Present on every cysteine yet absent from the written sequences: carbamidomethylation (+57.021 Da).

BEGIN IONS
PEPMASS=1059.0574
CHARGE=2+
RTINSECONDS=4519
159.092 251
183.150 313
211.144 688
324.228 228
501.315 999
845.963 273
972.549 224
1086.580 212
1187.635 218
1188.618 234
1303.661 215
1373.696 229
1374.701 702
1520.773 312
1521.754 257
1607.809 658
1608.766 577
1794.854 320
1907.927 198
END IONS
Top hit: LPIWSFADTNGSLVDGLGVR
Confidence: high, 90%
Theoretical neutral mass: 2116.0953 Da | Bond coverage: 9 of 19 | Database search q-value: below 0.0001 | From protein: Alkyl hydroperoxide reductase C (ahpC, Q578J3) | Species: Brucella abortus
Peak annotations:
  501.315 y5
  972.549 y10
  1086.580 y11
  1187.635 y12
  1373.696 y14
  1520.773 y15
  1607.809 y16
  211.144 b2
  324.228 b3
  183.150 a2
  159.092 imm W

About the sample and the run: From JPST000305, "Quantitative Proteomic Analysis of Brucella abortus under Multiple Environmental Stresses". The biological material was derived from Brucella abortus. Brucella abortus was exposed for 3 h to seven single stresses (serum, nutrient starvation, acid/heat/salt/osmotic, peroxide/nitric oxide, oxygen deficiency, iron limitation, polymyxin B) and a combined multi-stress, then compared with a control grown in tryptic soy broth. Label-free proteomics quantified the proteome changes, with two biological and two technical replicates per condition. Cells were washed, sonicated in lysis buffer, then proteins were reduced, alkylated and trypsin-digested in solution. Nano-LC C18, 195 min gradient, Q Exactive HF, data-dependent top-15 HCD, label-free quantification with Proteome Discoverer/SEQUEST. Sample details: strain: 104-M; material: cells. Digestion: trypsin.